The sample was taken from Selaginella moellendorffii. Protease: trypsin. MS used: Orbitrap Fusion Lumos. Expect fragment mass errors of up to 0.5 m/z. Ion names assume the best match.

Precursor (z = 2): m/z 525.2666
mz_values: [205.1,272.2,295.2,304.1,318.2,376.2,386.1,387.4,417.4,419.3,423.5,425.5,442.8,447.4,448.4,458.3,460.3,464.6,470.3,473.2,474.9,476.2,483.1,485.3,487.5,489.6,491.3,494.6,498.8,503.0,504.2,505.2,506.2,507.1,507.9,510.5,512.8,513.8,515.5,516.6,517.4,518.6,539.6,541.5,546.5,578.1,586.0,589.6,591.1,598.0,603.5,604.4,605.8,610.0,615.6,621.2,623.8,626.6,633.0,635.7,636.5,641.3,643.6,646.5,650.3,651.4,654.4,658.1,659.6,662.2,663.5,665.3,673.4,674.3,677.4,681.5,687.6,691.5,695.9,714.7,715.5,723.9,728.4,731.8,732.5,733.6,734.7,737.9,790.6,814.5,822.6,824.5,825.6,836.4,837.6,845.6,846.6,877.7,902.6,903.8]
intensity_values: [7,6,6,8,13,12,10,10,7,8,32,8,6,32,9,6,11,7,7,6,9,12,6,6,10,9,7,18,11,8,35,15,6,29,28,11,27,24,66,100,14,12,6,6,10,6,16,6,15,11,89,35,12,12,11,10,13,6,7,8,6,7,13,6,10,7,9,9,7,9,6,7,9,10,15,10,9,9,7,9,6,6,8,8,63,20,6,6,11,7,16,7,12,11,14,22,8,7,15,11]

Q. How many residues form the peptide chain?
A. It contains 9 residues.

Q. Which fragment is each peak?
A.
304.1: y(2) +ER
417.4: y(3) +I
546.5: y(4) +E
603.5: y(5) +G
732.5: y(6) +E
845.6: y(7) +L
423.5: y(7) 2+
902.6: y(8) +G
205.1: b(2) +FG
318.2: b(3) +L
447.4: b(4) +E
504.2: b(5) +G
728.4: b(7)-H2O
516.6: precursor-H2O 2+
448.4: b(4) isotope
505.2: b(5) isotope
604.4: y(5) isotope
733.6: y(6) isotope
846.6: y(7) isotope
903.8: y(8) isotope

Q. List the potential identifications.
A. FGLEGEIER
Estimated confidence: very strong, 99%